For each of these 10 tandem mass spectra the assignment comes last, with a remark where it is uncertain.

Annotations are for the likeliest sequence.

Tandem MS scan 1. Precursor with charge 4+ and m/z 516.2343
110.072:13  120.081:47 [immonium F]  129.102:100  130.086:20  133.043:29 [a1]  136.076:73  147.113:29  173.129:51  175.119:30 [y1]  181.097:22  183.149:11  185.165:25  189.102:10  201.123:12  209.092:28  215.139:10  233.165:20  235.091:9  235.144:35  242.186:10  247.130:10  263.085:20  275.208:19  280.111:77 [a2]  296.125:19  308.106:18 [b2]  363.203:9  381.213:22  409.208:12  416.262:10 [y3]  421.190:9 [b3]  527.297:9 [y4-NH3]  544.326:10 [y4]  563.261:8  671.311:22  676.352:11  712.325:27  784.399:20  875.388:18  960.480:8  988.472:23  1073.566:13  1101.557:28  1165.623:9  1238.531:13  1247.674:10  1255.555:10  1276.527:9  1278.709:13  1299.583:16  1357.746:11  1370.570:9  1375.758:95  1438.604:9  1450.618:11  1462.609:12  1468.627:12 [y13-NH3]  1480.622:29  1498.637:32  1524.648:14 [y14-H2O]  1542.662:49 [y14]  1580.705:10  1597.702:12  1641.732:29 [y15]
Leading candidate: C(+57.02)FIVGADNVGSTQMQQIR with a calcium ion in place of two protons (+37.947 Da) (unlocalised) [weak, 40%]; something else [weak, 60%]

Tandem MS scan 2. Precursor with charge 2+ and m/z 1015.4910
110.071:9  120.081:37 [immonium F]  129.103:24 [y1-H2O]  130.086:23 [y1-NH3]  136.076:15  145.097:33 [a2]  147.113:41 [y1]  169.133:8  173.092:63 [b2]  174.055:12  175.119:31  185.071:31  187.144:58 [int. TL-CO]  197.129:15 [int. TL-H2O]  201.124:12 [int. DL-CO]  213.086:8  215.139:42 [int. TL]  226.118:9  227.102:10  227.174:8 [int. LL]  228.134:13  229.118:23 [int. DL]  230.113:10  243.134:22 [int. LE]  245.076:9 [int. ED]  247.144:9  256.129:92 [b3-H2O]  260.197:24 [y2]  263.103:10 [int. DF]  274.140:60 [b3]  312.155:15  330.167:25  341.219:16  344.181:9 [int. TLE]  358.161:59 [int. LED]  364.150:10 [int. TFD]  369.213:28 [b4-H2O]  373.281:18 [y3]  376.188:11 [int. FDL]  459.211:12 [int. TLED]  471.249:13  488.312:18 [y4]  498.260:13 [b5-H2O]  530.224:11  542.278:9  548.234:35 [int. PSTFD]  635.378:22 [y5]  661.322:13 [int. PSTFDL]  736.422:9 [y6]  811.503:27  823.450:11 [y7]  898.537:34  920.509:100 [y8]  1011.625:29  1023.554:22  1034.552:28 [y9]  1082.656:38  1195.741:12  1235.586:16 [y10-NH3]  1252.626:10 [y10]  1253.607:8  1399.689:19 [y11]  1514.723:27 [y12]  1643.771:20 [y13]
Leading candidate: TATLEDFW(+31.99)NPSTFDLLK [strong, 90%]

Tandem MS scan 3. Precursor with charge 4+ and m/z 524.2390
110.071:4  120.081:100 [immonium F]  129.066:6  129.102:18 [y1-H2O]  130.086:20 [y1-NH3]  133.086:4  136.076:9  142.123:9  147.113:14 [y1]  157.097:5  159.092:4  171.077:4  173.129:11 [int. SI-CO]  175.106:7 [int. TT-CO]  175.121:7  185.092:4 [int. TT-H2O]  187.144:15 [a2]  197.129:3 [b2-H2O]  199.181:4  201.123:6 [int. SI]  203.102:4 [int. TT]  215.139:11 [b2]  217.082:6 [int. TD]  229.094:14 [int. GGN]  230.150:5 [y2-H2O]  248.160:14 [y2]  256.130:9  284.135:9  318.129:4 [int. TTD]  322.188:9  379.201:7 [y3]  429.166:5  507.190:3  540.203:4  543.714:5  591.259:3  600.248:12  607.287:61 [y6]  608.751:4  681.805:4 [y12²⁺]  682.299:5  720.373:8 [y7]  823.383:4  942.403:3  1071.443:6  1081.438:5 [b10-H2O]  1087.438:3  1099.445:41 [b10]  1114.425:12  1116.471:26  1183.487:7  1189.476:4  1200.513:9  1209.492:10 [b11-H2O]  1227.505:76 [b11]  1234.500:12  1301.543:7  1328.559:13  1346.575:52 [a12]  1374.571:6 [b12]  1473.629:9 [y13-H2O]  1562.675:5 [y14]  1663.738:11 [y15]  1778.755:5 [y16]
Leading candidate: ITTDTAESIEQFLGGNMTK + a calcium ion in place of two protons (+37.947 Da) (site open) [strong, 90%]

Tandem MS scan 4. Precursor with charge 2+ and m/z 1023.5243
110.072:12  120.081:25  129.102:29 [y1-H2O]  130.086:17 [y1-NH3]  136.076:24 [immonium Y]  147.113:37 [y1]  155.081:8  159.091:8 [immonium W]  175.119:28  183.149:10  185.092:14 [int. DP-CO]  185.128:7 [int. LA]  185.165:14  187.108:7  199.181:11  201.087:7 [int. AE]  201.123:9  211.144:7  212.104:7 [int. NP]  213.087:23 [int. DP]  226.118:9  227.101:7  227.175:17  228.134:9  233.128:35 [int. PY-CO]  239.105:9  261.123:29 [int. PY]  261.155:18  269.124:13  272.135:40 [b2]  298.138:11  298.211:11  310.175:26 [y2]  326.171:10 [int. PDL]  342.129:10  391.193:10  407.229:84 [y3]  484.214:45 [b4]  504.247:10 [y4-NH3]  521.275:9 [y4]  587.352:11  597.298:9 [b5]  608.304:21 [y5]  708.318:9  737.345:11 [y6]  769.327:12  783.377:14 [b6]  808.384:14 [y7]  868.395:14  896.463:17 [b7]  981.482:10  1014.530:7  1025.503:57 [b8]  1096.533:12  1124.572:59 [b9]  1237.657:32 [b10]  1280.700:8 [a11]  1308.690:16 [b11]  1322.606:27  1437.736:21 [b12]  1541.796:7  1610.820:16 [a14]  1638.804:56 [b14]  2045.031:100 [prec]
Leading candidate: RDPDLWLEVLAESNPYK isolated at M+1 [very strong, 99%]

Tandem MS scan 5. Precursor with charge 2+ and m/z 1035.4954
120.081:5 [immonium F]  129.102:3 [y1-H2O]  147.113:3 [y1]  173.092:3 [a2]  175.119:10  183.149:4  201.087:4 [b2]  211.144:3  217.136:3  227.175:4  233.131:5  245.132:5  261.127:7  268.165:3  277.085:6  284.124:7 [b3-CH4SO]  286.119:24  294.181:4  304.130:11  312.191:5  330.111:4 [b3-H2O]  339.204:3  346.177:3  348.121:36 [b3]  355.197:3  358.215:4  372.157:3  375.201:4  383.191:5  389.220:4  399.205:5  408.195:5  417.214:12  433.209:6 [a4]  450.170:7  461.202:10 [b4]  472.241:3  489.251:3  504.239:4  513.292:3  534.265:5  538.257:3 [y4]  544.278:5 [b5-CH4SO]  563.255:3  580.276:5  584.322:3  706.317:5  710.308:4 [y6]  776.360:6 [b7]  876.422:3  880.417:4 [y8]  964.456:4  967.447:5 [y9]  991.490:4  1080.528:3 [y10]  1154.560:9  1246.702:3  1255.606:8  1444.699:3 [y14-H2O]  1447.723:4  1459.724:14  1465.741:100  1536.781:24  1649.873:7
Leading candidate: AEM(+15.99)LFPADVLSGLGDSNW(+3.99)K [moderate, 65%]; something else [very weak, 35%]

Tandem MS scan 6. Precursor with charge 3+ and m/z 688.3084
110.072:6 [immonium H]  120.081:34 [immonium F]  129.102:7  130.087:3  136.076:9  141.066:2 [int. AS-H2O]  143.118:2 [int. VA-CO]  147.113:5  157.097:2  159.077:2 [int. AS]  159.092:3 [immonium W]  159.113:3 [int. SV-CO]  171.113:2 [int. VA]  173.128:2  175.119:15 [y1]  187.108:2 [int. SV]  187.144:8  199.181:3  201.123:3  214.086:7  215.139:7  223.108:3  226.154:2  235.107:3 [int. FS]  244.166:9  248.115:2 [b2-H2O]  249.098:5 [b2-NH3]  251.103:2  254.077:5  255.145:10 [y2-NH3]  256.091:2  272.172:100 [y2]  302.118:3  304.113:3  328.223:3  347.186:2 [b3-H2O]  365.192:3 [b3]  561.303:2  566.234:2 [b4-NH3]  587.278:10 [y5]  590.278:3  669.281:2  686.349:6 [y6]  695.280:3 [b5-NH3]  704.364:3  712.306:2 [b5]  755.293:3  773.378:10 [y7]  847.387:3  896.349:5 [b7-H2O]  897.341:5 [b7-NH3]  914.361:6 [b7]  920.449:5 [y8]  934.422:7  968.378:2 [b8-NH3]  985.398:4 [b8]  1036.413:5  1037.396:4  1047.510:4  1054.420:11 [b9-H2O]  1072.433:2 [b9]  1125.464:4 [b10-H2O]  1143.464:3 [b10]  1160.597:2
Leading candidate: QHVW(+31.99)ESDASAFSVAEDPR [strong, 90%]

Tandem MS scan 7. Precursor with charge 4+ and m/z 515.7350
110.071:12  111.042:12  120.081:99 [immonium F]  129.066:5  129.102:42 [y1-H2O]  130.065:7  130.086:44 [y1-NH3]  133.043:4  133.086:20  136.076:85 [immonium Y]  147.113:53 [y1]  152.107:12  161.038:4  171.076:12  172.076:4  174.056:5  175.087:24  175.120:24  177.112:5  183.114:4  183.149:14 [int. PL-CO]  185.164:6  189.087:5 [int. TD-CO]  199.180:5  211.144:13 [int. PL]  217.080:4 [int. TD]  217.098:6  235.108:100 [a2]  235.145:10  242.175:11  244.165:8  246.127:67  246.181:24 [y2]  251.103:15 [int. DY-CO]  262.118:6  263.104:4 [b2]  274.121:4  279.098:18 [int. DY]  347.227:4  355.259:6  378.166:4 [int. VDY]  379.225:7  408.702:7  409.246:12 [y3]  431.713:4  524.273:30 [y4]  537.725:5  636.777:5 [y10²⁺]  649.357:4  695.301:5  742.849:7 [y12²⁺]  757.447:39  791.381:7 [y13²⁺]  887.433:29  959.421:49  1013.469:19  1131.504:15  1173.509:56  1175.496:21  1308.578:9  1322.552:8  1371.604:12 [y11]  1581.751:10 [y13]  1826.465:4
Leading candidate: DFTDPLVVAYYDVDYVK + a calcium ion in place of two protons (+37.947 Da) (site open) [strong, 90%]

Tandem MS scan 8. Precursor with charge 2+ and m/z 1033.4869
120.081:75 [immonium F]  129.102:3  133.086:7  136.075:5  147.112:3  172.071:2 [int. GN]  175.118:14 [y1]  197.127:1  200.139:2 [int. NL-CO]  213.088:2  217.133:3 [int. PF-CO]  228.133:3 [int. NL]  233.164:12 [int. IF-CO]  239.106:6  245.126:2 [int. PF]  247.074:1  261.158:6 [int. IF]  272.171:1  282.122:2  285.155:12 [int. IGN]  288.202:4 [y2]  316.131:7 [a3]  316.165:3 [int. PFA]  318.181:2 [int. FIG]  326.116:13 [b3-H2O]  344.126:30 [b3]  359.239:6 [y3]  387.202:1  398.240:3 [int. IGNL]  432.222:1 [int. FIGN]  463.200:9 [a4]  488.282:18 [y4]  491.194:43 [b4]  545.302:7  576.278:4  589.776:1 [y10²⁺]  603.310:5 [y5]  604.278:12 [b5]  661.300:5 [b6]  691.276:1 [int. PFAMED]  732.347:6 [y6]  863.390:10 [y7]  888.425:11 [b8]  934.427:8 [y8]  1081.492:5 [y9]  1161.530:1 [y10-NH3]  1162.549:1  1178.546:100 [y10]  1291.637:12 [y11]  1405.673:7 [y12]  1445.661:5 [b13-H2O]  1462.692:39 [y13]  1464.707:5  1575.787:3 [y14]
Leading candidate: C(+39.99)SIFIGNLPFAMEDEALR [moderate, 70%]; something else [very weak, 30%]

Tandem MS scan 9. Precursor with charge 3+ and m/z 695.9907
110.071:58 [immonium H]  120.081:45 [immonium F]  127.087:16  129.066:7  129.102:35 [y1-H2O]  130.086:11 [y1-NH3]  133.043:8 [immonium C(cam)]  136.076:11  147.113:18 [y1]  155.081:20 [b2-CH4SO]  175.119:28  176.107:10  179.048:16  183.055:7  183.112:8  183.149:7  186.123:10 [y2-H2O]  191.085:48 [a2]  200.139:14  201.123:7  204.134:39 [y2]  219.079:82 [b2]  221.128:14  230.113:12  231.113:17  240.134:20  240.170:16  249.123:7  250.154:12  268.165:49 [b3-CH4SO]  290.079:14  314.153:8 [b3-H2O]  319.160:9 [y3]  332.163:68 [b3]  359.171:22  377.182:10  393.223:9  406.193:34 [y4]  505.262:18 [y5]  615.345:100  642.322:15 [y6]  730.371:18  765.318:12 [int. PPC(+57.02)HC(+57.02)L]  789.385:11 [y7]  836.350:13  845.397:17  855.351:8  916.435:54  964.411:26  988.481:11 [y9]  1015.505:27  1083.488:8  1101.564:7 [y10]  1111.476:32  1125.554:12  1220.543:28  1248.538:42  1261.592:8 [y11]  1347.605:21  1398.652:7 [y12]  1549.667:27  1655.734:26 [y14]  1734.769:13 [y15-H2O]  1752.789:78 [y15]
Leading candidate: M(+15.99)ALPPC(+57.02)HC(+57.02)LAQFHVSDGK isolated at M+2 [very strong, 99%]

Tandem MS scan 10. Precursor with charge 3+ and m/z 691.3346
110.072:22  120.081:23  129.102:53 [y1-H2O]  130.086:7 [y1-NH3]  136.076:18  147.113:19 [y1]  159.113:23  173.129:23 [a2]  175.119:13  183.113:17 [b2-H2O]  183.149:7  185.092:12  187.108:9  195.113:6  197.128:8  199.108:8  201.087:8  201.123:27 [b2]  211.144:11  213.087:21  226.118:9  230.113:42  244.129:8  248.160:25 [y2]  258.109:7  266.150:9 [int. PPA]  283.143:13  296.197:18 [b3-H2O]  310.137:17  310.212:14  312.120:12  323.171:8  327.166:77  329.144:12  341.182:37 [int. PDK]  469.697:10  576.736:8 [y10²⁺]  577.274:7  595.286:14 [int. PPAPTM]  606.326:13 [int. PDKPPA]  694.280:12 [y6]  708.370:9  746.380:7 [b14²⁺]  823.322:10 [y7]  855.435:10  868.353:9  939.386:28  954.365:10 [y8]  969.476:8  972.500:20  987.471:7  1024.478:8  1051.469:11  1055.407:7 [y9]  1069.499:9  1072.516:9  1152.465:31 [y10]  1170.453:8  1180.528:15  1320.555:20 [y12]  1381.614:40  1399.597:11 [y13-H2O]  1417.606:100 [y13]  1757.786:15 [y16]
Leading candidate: ISLPDKPPAPTMENGC(+57.02)DTK isolated at M+1 [very strong, 99%]

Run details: Species listed for the study: Spodoptera frugiperda and Trichoplusia ni. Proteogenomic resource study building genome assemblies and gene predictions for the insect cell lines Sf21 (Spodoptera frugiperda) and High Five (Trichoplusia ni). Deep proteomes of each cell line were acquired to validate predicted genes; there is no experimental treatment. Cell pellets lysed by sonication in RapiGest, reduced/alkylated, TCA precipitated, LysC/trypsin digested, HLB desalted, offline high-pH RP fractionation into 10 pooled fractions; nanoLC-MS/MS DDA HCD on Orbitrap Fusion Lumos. Digestion enzyme: trypsin. Charge deconvolution was applied to those fragments whose charge was readable.